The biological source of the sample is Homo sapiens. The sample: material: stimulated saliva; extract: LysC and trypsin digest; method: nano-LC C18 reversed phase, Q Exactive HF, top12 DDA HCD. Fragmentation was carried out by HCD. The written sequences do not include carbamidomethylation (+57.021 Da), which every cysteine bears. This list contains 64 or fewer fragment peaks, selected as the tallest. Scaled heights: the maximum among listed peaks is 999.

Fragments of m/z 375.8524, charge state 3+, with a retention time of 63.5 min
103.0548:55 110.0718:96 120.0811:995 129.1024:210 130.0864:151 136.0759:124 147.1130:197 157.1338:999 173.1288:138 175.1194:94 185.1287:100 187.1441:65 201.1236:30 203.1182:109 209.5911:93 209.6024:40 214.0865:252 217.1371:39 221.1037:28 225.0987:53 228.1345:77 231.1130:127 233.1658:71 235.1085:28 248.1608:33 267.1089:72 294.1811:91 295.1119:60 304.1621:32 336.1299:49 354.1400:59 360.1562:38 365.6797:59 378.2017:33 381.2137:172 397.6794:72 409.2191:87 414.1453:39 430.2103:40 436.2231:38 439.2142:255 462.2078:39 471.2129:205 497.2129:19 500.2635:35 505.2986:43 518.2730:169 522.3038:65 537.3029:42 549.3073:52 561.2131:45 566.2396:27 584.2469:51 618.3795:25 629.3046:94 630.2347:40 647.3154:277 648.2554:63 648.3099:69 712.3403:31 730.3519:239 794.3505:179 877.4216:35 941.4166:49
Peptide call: AIFM(ox)EHSFK
Confidence in the match: confident
Formula: C52H76N12O14S; Theoretical neutral mass: 1124.5325 Da; Precursor mass error: +2.6 ppm; Share of listed intensity explained: 70%; Protein match: Guanylate-binding protein 6 (GBP6, Q6ZN66); Organism: Homo sapiens
Annotation: y1 at 147.1130, y2 at 294.1811, y3 at 381.2137, y4 at 518.2730, y5 at 647.3154, y6 at 794.3505, y6++ at 397.6794, y7 at 941.4166, y7++ at 471.2129, b2 at 185.1287, y1-H2O at 129.1024, y1-NH3 at 130.0864, y4-H2O at 500.2635, y5-H2O at 629.3046, y6-CH4SO at 730.3519, y6-CH4SO++ at 365.6797, y7-CH4SO at 877.4216, y7-CH4SO++ at 439.2142, y7-H2O++ at 462.2078, a2 at 157.1338, internal HS at 225.0987, internal SF at 235.1085, internal EH at 267.1089, internal FM(ox) at 295.1119, internal EHS-H2O at 336.1299, internal EHS at 354.1400, internal M(ox)EH at 414.1453, internal FM(ox)EH at 561.2131, Imm-H at 110.0718, Imm-F at 120.0811